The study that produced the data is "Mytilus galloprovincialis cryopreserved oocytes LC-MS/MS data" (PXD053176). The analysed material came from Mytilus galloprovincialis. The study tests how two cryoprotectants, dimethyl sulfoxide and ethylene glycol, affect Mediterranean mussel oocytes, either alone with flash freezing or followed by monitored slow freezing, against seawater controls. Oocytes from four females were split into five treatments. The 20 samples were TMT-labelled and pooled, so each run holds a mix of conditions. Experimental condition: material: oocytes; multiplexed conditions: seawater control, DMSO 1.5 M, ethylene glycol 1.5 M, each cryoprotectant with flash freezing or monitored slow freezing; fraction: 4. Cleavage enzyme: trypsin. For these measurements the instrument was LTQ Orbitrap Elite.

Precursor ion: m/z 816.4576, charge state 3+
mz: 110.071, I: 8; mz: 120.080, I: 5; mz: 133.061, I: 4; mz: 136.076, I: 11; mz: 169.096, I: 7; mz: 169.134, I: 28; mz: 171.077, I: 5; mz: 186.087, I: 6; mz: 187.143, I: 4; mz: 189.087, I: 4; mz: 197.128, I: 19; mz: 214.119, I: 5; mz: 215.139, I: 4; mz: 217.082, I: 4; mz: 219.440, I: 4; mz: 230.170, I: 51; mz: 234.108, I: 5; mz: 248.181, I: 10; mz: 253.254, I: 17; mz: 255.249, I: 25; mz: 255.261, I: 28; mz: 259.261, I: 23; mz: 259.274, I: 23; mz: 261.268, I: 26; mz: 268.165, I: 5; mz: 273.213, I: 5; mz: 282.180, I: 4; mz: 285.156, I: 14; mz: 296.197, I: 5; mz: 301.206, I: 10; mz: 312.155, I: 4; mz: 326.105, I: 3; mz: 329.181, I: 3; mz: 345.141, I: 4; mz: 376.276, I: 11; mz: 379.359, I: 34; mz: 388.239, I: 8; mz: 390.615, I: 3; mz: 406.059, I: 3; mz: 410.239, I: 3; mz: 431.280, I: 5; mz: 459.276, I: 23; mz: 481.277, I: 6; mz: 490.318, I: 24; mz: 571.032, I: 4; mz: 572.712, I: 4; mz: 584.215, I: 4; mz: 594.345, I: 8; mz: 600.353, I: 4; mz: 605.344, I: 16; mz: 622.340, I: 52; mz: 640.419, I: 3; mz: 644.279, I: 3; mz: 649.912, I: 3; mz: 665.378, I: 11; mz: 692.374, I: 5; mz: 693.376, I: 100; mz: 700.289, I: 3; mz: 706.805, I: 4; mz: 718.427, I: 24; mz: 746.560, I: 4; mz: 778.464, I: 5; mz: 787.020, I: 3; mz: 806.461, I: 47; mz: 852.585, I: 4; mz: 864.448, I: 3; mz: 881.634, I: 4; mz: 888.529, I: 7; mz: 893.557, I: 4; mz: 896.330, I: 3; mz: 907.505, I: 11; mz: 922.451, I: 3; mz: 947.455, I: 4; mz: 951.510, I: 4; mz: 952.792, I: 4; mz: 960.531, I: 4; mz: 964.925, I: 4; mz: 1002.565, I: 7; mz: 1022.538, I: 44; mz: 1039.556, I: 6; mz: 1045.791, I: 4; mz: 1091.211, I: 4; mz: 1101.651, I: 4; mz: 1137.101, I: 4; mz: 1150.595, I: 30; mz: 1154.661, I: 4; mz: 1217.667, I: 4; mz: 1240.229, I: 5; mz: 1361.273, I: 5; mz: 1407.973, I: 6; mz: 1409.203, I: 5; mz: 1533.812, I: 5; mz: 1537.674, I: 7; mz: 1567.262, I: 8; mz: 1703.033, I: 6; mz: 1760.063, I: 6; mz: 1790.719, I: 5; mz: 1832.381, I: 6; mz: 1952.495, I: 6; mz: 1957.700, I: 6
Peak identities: [(136.076, "imm. Y"), (169.134, "internal PV-CO"), (186.087, "internal NA"), (187.143, "internal LT-CO"), (189.087, "internal TD-CO"), (197.128, "internal PV"), (214.119, "internal VN"), (215.139, "internal LT"), (217.082, "internal TD"), (230.170, "tag ion"), (273.213, "a1"), (285.156, "internal VNA"), (296.197, "internal PVV"), (301.206, "b1"), (345.141, "internal TDQ"), (376.276, "y1"), (388.239, "b2"), (410.239, "internal PVVN"), (431.280, "a3"), (459.276, "b3"), (481.277, "internal PVVNA"), (490.318, "y2"), (594.345, "a4"), (605.344, "y3"), (622.340, "b4"), (665.378, "a5"), (693.376, "b5"), (718.427, "y4"), (778.464, "a6"), (806.461, "b6"), (888.529, "y6"), (907.505, "b7"), (1002.565, "y7"), (1022.538, "b8"), (1101.651, "y8"), (1150.595, "b9")]
Putative peptide: (+229.16)-ASAYALTDQPVVNAVIDNK(+229.16)
Certainty: 99%
Molecular formula: C103[13C]8H181N25[15N]2O34 | Bond coverage: 16 of 18 | Organism: Mytilus galloprovincialis